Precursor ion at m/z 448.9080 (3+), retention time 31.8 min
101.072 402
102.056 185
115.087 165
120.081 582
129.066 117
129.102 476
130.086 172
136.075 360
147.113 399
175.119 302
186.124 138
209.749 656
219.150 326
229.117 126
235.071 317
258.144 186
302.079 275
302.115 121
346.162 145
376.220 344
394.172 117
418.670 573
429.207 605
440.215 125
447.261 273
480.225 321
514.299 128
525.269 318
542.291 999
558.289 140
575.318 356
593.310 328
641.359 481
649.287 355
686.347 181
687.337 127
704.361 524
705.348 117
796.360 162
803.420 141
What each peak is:
immonium Q: 101.072
immonium E: 102.056
y1-H2O+: 129.102
y1-NH3+: 130.086
y1+: 147.113
b2+: 186.124
int. VE: 229.117
y2-NH3+: 258.144
y3+: 376.220
b4+: 429.207
y4+: 447.261
a5+: 514.299
b5-NH3+: 525.269
b5+: 542.291
y5-NH3+: 558.289
y5+: 575.318
b6+: 641.359
y6-H2O+: 686.347
y6-NH3+: 687.337
y6+: 704.361
y7+: 803.420
Shortlist: {"KGNEIVEQATQK": "confident, 99%"}
Mods: none | Formula: C56H97N17O21 | Precursor error: -1.7 ppm | Backbone bonds with an ion: 8 of 11 | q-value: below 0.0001 | Protein's organism: Liquorilactobacillus hordei | Measured neutral mass: 1343.702 Da | Order taken from the database: K1-G2, N3-E4, T10-Q11

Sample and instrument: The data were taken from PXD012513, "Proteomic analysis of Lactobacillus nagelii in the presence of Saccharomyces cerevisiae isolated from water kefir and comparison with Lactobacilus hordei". Recorded for this sample: organism: Liquorilactobacillus hordei; strain: TMW 1.1822; material: whole culture cells; treatment: none (single culture); time: 10 hour; medium: water kefir medium. Peptides were produced with trypsin as the protease. For these measurements the instrument was Q Exactive HF and fragmentation was done by HCD.